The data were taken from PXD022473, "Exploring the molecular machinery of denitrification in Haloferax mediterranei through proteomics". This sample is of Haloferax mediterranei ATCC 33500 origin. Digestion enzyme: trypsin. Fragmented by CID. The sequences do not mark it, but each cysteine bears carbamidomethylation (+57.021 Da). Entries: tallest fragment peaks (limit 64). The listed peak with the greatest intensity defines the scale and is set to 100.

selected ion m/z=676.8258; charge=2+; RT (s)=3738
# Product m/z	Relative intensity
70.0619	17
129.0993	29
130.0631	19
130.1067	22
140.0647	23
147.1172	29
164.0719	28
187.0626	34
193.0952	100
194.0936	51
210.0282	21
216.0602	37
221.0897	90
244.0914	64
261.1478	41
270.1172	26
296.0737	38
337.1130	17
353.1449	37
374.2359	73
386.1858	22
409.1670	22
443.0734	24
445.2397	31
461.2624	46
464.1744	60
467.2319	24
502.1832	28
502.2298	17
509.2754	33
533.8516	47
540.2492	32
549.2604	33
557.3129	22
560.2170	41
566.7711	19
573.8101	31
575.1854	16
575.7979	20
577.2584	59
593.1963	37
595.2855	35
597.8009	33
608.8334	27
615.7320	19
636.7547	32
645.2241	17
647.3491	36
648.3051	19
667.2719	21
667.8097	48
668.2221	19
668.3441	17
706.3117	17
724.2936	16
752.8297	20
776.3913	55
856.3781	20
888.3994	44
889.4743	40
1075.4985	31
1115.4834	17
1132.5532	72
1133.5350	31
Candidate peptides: {"GYDQIEWSLNK": "confident, 99%"}
Modified residues: none
Elemental formula: C61H89N15O20
Monoisotopic mass: 1351.6408 Da
Mass error: -2.8 ppm
Measured neutral mass: 1351.637 Da
Stretches of unproven order: L9-K11
Marked peaks:
m/z 193.0952: a2
m/z 221.0897: b2
m/z 374.2359: y3
m/z 445.2397: y7++
m/z 461.2624: y4
m/z 464.1744: b4
m/z 509.2754: y8++
m/z 549.2604: a5
m/z 566.7711: y9++
m/z 577.2584: b5
m/z 647.3491: y5
m/z 648.3051: y10++
m/z 667.8097: parent-H2O++
m/z 706.3117: b6
m/z 776.3913: y6
m/z 889.4743: y7
m/z 1132.5532: y9